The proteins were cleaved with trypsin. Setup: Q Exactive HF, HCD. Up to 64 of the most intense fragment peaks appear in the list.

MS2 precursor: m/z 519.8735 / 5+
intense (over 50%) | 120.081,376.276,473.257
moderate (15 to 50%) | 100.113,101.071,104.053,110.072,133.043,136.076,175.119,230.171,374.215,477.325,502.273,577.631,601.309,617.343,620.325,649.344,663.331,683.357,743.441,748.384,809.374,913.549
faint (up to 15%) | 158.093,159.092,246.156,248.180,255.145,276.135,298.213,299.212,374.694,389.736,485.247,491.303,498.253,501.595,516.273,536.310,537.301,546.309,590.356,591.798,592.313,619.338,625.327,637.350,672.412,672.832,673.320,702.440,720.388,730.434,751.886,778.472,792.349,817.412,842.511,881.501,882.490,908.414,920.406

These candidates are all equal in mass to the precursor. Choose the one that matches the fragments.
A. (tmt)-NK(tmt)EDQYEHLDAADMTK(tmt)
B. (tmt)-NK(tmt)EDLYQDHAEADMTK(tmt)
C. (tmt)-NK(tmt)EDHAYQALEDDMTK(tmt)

Option A.

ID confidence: 0.98
Marked peaks:
mz,ion
376.276,y1
477.325,y2
537.301,b5(2+)
683.357,b7(2+)
751.886,b8(2+)
501.595,b8(3+)
577.631,b10(3+)
601.309,b11(3+)
663.331,b13(3+)
590.356,y3-18
516.273,precursor-18(5+)
101.071,Q immonium
104.053,M immonium
110.072,H immonium
136.076,Y immonium
230.171,whole tag
Further peaks fit a co-eluting peptide: (tmt)-GADFQC(cam)FQQAR/3 at m/z 519.59, with y1 175.119, y2 246.156, y3 374.215, b3 473.257, y4 502.273, b4 620.325, y5 649.344, b5 748.384, y6 809.374, b6 908.414